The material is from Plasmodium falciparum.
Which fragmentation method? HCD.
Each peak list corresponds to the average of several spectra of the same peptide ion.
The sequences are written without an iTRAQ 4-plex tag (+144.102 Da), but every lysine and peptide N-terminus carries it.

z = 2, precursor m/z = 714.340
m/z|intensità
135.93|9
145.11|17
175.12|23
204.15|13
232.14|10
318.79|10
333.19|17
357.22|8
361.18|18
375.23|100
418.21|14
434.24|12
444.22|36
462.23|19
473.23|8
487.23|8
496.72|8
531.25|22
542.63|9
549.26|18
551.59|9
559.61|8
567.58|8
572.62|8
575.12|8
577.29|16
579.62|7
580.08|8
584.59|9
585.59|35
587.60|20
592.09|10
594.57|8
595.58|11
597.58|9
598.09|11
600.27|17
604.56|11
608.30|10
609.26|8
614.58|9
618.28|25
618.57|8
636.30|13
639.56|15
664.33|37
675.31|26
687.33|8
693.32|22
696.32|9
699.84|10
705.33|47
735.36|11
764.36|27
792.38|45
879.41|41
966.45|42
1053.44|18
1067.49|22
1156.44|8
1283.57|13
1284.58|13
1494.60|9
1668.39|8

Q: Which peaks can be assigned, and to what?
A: 175.12 = y(1); 375.23 = y(3); 577.29 = y(5); 664.33 = y(6); 735.36 = y(7); 792.38 = y(8); 879.41 = y(9); 966.45 = y(10); 1067.49 = y(11); 232.14 = b(1); 361.18 = b(2); 462.23 = b(3); 549.26 = b(4); 636.30 = b(5); 693.32 = b(6); 764.36 = b(7); 1053.44 = b(10); 357.22 = y(3)-H2O; 473.23 = y(4)-NH3; 444.22 = b(3)-H2O; 531.25 = b(4)-H2O; 618.28 = b(5)-H2O; 675.31 = b(6)-H2O; 204.15 = a(1); 333.19 = a(2); 434.24 = a(3); 608.30 = a(5); 705.33 = precursor-H2O 2+; 145.11 = cleaved tag

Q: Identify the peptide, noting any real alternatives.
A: SETSSGASSDISR
Estimated confidence: 99%
Also possible: none found

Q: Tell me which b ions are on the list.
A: b1, b2, b3, b4, b5, b6, b7 and b10.

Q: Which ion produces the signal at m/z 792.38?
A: You are looking at y(8) at m/z 792.38, which corresponds to the last 8 residues (GASSDISR), charge 1+.

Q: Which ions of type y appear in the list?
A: y1, y3, y5, y6, y7, y8, y9, y10 and y11.